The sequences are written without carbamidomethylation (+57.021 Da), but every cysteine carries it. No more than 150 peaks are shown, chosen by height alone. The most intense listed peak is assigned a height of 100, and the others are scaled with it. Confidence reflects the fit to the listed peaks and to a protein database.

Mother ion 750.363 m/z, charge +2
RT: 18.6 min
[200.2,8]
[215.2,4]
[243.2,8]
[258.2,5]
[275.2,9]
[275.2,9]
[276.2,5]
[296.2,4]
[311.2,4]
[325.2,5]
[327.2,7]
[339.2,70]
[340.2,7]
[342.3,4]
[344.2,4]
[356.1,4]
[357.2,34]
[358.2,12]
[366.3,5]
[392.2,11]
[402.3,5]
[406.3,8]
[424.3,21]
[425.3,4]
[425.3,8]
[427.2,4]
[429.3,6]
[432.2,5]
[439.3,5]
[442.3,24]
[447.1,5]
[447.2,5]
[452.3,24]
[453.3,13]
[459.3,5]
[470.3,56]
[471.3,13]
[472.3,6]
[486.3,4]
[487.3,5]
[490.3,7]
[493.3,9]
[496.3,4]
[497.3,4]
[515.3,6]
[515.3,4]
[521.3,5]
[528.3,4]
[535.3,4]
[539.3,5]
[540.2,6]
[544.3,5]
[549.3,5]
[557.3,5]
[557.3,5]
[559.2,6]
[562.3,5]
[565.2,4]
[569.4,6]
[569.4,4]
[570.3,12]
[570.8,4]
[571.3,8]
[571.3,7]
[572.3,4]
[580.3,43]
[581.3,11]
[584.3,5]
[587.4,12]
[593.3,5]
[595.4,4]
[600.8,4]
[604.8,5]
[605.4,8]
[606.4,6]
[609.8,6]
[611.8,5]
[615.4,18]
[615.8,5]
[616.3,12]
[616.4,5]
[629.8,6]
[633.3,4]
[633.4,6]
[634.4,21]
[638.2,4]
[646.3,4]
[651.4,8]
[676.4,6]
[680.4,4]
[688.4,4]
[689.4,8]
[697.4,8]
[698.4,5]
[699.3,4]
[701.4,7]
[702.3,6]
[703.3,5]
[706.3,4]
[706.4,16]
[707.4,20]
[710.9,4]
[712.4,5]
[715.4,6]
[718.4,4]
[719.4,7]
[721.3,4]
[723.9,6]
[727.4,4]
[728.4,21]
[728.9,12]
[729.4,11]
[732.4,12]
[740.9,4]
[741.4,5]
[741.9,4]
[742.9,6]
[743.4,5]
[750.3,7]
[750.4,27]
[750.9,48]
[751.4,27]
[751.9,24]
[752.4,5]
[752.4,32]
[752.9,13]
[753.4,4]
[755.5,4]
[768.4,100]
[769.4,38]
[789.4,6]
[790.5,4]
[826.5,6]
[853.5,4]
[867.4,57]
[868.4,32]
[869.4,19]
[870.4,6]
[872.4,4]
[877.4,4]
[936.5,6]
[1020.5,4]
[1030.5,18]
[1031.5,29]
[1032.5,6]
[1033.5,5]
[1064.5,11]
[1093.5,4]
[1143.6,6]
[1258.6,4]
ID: ELNLYVGMSSMQK - secure
Modifications: none
Formula: C64H106N16O21S2
Calculated monoisotopic mass: 1498.7160 Da
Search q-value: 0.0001
Protein: ISWI chromatin-remodeling complex ATPase ISW1 (ISW1, P38144)
Residues: 426-438
Protein's organism: Saccharomyces cerevisiae
Order not shown by the fragments: E1-L2, Q12-K13
Annotated peaks: 215.2 [a2], 243.2 [b2], 258.2 [y2-NH3], 275.2 [y2], 339.2 [b3-H2O], 357.2 [b3], 358.2 [b3 isotope], 406.3 [y3], 442.3 [a4], 452.3 [b4-H2O], 470.3 [b4], 471.3 [b4 isotope], 493.3 [y4], 562.3 [y5-H2O], 580.3 [y5], 581.3 [y5 isotope], 605.4 [a5], 615.4 [b5-H2O], 633.4 [b5], 715.4 [b6-NH3], 732.4 [b6], 768.4 [y7], 769.4 [y7 isotope], 789.4 [b7], 867.4 [y8], 868.4 [y8 isotope], 1030.5 [y9], 1143.6 [y10]

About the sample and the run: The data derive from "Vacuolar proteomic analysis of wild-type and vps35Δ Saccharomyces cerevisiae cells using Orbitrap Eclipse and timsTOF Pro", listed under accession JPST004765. Material from Saccharomyces cerevisiae was analysed. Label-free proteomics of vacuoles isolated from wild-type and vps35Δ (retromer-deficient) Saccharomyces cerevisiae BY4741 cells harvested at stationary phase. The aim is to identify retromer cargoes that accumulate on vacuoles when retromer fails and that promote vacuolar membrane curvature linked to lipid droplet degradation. Vacuoles isolated from stationary-phase yeast cells; label-free LC-MS/MS acquired on Orbitrap Eclipse and timsTOF Pro for cross-validation. Experimental condition: strain: BY4741; material: isolated vacuoles; genotype: vps35 deletion; time: stationary phase. The digest was prepared with trypsin. Fragment tolerance: 0.5 m/z.